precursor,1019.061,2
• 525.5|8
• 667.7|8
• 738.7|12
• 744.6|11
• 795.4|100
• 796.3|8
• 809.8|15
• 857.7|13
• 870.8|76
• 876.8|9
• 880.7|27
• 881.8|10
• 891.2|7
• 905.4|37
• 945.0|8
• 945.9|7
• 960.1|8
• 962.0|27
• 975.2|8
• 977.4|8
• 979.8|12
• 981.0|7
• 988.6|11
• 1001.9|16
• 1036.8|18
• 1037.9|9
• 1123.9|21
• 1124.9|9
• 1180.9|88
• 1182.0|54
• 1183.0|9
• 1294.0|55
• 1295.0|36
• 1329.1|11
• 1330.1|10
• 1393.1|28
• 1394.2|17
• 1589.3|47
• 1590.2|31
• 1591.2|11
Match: DIGYPVVLGSGVAAAAAHLQK
How sure: 99%
Alternatives: none in contention
Chemical formula: C92H149N25O27
Calculated monoisotopic mass: 2036.1055 Da
Share of listed intensity explained: 78%
Cleavages seen: 15 of 20
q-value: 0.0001
Fragment annotation: 525.5 y4; 667.7 y6; 738.7 y7; 809.8 y8; 880.7 y9; 979.8 y10; 1036.8 y11; 1123.9 y12; 1180.9 y13; 1294.0 y14; 1393.1 y15; 1589.3 y17; 795.4 y17²⁺; 876.8 y18²⁺; 905.4 y19²⁺; 962.0 y20²⁺; 744.6 b7; 857.7 b8; 881.8 y9 M+1; 981.0 y10 M+1; 1037.9 y11 M+1; 1124.9 y12 M+1; 1182.0 y13 M+1; 1295.0 y14 M+1; 1394.2 y15 M+1; 1590.2 y17 M+1

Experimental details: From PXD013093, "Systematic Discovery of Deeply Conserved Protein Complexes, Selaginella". The origin of the sample is Selaginella moellendorffii. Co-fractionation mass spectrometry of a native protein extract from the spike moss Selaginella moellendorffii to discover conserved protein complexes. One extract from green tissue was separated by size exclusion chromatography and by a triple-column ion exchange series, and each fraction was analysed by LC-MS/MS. Proteolysis: trypsin. The peptides were measured on Orbitrap Fusion Lumos. MS2 resolution: low (0.5 m/z tolerance).